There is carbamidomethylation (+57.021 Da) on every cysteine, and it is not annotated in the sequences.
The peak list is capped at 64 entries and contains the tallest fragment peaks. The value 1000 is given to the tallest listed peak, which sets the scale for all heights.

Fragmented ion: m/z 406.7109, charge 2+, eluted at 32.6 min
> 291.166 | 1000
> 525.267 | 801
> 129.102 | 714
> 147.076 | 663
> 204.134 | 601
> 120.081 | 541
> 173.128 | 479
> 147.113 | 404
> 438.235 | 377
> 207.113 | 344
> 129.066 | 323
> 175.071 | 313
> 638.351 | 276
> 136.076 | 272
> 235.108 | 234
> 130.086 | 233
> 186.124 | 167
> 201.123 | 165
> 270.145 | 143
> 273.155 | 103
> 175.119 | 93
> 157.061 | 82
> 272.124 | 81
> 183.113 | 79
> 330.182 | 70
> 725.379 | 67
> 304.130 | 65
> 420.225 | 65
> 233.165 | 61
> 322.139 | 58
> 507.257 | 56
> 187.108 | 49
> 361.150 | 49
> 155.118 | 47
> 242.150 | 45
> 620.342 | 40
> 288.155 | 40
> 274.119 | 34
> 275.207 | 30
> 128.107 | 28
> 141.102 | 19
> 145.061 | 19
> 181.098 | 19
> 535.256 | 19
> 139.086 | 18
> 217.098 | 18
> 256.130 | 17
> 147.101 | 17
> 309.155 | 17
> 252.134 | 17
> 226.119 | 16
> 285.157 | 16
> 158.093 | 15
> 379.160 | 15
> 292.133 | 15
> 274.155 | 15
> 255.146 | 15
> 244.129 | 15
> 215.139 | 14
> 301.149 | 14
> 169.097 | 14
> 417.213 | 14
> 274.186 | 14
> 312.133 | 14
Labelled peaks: F immonium = 120.081; y1-H2O = 129.102; y1-NH3 = 130.086; SG internal = 145.061; a2 = 147.076; y1 = 147.113; b2-H2O = 157.061; SL-CO internal = 173.128; b2 = 175.071; SL-H2O internal = 183.113; y2-H2O = 186.124; y2-NH3 = 187.108; SL internal = 201.123; y2 = 204.134; SF-CO internal = 207.113; SF-H2O internal = 217.098; SF internal = 235.108; b3-H2O = 270.145; y3-H2O = 273.155; b3 = 288.155; y3 = 291.166; SFS-H2O internal = 304.130; SFS internal = 322.139; SFSG internal = 379.160; y4-H2O = 420.225; y4 = 438.235; y5-H2O = 507.257; y5 = 525.267; y6-H2O = 620.342; y6 = 638.351; y7 = 725.379
Peptide matches:
- SSLSFSGK: 99%
Modifications: none
Precursor error: -0.4 ppm
Matched intensity: 85%
Cleavages seen: 7 of 7
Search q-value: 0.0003
Protein: Uncharacterized protein (TDE_0034, Q73RQ1)
Protein positions: 99-106
Taxon: Treponema denticola
Neutral mass: 811.407 Da

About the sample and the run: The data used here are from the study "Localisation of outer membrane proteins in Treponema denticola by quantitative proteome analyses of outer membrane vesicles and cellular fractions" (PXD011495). Material from Treponema denticola ATCC 35405 was analysed. Experimental condition: strain: ATCC 35405. The enzyme used for digestion was trypsin. Measurements were performed with Q Exactive as the instrument.